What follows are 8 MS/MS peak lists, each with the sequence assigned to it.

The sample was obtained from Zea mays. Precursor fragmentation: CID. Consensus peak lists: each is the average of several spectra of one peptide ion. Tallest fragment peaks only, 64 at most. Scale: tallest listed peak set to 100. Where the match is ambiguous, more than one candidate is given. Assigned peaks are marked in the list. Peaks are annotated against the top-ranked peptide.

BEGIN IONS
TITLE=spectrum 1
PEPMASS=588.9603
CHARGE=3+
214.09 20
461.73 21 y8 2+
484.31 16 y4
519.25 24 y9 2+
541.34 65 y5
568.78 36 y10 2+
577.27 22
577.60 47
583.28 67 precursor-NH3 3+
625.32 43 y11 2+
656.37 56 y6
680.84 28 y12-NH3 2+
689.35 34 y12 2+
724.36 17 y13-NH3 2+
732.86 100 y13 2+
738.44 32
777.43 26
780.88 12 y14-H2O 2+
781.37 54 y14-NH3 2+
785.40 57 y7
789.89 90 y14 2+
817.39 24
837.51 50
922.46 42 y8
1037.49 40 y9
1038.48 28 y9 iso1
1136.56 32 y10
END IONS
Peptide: WNSQIVDHEDGPLVR (very strong)
Mods: none; Backbone bonds with an ion: 11 of 14

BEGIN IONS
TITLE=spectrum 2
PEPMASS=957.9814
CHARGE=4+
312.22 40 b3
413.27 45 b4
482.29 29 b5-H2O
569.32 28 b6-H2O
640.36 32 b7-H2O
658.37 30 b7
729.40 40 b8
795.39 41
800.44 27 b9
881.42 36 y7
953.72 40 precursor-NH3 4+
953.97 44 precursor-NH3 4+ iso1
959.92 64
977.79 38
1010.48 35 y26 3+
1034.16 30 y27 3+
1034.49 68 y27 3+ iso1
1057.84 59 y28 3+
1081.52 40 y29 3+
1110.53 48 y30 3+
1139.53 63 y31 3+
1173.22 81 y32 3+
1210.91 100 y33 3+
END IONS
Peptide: VVLTSSAAAVTTRPQLQGDGHVLDEESWSDVEYLR (strong)
Mods: none; Backbone bonds with an ion: 9 of 34

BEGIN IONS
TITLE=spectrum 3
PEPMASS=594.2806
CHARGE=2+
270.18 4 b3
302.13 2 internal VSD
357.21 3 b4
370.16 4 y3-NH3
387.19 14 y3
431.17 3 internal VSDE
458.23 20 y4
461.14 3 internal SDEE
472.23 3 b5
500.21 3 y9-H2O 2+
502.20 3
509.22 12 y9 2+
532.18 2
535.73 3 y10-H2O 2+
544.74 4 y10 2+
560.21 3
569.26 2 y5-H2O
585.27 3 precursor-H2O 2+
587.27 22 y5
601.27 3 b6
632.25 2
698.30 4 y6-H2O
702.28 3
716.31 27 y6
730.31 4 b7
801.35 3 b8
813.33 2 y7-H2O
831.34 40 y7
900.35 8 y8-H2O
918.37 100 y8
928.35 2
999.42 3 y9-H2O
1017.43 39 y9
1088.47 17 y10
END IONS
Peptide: VAVSDEEAPDR (very strong)
Mods: none; Backbone bonds with an ion: 8 of 10

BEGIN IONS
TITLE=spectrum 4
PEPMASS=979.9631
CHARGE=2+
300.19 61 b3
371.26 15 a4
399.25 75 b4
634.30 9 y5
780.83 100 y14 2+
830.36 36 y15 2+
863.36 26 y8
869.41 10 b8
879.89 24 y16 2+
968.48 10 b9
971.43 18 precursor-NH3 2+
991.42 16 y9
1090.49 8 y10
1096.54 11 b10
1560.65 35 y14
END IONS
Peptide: TVVVPEDEVQGGDTEEQK (strong)
Mods: none; Backbone bonds with an ion: 7 of 17

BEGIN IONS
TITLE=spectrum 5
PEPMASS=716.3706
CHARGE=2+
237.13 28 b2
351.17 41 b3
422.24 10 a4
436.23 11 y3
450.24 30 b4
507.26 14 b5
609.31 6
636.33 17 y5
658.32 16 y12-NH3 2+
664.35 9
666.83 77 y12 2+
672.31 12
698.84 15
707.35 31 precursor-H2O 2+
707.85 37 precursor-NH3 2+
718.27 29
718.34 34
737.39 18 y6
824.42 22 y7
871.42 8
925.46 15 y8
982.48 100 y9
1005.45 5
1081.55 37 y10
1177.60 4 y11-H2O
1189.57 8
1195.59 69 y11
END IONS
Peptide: VHNVGTSTSLNFR (very strong)
Mods: none; Backbone bonds with an ion: 9 of 12

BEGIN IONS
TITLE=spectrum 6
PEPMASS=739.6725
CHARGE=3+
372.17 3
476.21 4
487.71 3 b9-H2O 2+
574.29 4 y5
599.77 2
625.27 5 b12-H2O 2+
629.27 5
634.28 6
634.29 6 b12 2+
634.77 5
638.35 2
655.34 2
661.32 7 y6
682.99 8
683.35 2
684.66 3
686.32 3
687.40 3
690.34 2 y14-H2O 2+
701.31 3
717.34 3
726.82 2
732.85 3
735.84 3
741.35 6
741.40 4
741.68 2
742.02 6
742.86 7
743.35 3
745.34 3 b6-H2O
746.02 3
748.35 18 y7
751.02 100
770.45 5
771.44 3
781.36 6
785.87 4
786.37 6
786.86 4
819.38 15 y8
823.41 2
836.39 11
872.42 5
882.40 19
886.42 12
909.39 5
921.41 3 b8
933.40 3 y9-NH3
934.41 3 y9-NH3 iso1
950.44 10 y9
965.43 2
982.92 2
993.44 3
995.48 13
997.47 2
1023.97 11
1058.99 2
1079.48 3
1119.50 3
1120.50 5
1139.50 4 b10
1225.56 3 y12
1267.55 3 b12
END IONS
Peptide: YHFDLSGTAFGAMASSGLNDR (strong)
Mods: none; Backbone bonds with an ion: 8 of 20

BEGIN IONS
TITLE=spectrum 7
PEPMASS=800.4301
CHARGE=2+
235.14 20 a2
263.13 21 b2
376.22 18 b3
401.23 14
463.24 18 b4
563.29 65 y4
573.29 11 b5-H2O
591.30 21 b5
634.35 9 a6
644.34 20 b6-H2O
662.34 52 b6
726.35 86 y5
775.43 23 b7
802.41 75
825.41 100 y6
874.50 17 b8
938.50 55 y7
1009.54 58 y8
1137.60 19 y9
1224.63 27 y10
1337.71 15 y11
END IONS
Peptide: YVLSQAIVYYPQR (very strong)
Mods: none; Backbone bonds with an ion: 8 of 12

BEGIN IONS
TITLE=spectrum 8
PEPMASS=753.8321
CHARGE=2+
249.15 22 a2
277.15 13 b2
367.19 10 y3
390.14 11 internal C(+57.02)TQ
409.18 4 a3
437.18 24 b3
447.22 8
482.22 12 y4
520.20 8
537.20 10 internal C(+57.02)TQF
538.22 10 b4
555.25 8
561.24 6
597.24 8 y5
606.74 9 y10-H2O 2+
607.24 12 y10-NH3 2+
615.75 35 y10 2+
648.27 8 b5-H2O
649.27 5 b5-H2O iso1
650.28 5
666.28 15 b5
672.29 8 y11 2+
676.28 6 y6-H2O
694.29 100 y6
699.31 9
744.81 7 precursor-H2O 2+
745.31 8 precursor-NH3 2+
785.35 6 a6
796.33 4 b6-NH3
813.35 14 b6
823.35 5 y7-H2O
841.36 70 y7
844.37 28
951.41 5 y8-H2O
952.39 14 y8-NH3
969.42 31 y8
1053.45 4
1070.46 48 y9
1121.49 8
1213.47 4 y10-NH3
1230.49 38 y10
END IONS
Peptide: YLC(+57.02)TQFPDDGYK (very strong)
Mods: carbamidomethylation on C3; Backbone bonds with an ion: 9 of 11